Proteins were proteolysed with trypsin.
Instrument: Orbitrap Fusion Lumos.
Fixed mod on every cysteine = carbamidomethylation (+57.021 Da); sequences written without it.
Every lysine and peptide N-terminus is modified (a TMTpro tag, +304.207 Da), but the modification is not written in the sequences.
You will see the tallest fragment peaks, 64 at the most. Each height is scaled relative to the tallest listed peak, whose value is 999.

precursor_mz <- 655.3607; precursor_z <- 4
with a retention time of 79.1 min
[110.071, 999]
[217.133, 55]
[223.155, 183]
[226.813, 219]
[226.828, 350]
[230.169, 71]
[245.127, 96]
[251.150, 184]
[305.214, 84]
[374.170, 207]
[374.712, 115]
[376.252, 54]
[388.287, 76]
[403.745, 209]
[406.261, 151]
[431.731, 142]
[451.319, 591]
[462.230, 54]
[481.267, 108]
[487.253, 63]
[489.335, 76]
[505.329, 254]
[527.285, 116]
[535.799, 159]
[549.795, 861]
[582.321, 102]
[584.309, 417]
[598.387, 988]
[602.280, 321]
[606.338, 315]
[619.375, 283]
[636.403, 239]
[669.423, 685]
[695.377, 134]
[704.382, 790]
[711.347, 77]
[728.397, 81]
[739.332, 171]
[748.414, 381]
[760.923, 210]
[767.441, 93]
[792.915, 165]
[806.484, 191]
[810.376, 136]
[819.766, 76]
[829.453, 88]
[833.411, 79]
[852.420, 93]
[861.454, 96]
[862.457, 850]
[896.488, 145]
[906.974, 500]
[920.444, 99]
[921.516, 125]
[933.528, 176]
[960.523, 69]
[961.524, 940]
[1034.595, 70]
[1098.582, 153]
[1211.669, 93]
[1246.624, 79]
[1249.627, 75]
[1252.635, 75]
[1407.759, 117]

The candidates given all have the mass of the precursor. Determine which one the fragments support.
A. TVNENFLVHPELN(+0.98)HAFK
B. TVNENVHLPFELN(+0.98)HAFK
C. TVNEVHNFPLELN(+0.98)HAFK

TVNENVHLPFELN(+0.98)HAFK, labeled B.

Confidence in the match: 99%
Ion assignments: Imm-H = 110.07 | internal PF-CO = 217.13 | internal HL-CO = 223.16 | internal PF = 245.13 | internal HL = 251.15 | cleaved tag = 305.21 | internal PFE = 374.17 | y4 2+ = 403.75 | b1 = 406.26 | y1 = 451.32 | internal LPFE = 487.25 | b2 = 505.33 | b7 2+ = 549.80 | y7 2+ = 582.32 | y2 = 598.39 | internal PFELN(+0.98) = 602.28 | b8 2+ = 606.34 | b3 = 619.38 | y3 = 669.42 | y9-H2O 2+ = 695.38 | y9 2+ = 704.38 | b10 2+ = 728.40 | b4 = 748.41 | y10 2+ = 760.92 | b11 2+ = 792.92 | y4 = 806.48 | y11 2+ = 829.45 | b5 = 862.46 | b13 2+ = 906.97 | y5 = 921.52 | a6 = 933.53 | b6 = 961.52 | y6 = 1034.60 | b7 = 1098.58 | b8 = 1211.67 | y9 = 1407.76